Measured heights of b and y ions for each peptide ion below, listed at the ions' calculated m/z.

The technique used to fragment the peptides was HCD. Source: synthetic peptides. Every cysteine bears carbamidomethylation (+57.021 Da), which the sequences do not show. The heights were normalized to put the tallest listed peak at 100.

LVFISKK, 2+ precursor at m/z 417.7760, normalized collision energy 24
147.113 2 y1
213.160 31 b2
275.208 2 y2
311.700 10 y5(2+)
360.228 4 b3
361.234 5 y6(2+)
362.240 9 y3
473.312 1 b4
475.324 11 y4
560.344 1 b5
622.392 100 y5
688.439 1 b6
721.461 11 y6

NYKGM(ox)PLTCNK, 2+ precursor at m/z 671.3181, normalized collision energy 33
147.113 16 y1
261.156 23 y2
278.114 25 b2
406.208 4 b3
421.186 31 y3
461.229 3 b8(2+)
463.230 16 b4
522.234 37 y4
532.765 52 y9(2+)
610.265 30 b5
614.297 19 y10(2+)
635.318 5 y5
732.371 100 y6
820.402 8 b7
879.406 11 y7
921.450 2 b8
936.428 69 y8
1064.523 21 y9
1081.480 4 b9
1195.523 2 b10

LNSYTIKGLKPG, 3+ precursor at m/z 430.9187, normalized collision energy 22
173.092 17 y2
228.134 12 b2
300.197 2 y6(2+)
301.187 2 y3
315.166 1 b3
356.739 1 y7(2+)
407.263 4 y8(2+)
414.271 1 y4
471.293 6 y5
488.795 8 y9(2+)
532.311 79 y10(2+)
579.277 1 b5
589.332 100 y11(2+)
599.388 4 y6
712.472 1 y7
813.519 3 y8
877.478 2 b8
976.583 1 y9

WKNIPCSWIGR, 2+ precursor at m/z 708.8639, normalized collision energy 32
175.119 4 y1
232.140 3 y2
315.182 13 b2
345.224 1 y3
429.224 19 b3
438.213 2 y7(2+)
531.304 1 y4
542.309 7 b4
615.824 7 y10(2+)
618.336 2 y5
621.808 1 b10(2+)
778.366 4 y6
875.419 100 y7
886.424 1 b7
988.503 12 y8
1072.503 1 b8
1102.546 48 y9
1185.587 1 b9
1230.641 1 y10
1242.609 2 b10

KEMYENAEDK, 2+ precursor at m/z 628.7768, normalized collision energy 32
147.113 61 y1
258.145 25 b2
262.140 64 y2
389.185 13 b3
462.219 15 y4
576.262 40 y5
705.305 30 y6
868.368 32 y7
995.414 28 b8
999.409 100 y8
1110.441 29 b9
1128.451 67 y9

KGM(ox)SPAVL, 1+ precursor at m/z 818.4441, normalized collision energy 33
186.124 8 b2
231.170 17 y2
333.159 32 b3
399.260 93 y4
420.191 77 b4
486.292 27 y5
517.244 4 b5
588.281 38 b6
687.349 100 b7

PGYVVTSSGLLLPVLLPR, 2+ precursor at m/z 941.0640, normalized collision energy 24
155.081 7 b2
272.172 31 y2
318.145 28 b3
385.256 19 y3
417.213 52 b4
498.340 7 y4
516.282 55 b5
617.329 19 b6
694.461 100 y6
704.361 15 b7
791.393 12 b8
807.545 49 y7
848.415 8 b9
920.629 38 y8
961.499 25 b10
1033.713 9 y9
1074.583 25 b11
1090.735 29 y10
1177.767 24 y11
1187.667 39 b12
1264.799 33 y12
1365.846 48 y13
1464.915 32 y14

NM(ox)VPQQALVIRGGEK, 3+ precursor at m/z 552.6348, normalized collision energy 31
147.113 3 y1
262.086 39 b2
361.154 9 b3
379.730 1 y7(2+)
390.198 1 y4
436.272 1 y8(2+)
471.790 1 y9(2+)
535.819 2 y10(2+)
546.299 3 y5
586.265 1 b5
599.849 5 y11(2+)
648.375 100 y12(2+)
659.383 4 y6
697.909 24 y13(2+)
758.452 7 y7
771.427 1 y14(2+)
785.361 1 b7
871.536 6 y8
942.573 7 y9
1070.632 9 y10
1198.690 1 y11

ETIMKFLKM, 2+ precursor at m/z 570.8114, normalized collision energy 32
150.058 88 y1
231.098 62 b2
278.153 100 y2
344.182 22 b3
455.766 34 y7(2+)
496.286 27 b8(2+)
506.290 23 y8(2+)
538.306 31 y4
666.401 76 y5
750.385 30 b6
797.441 100 y6
863.470 30 b7
910.525 60 y7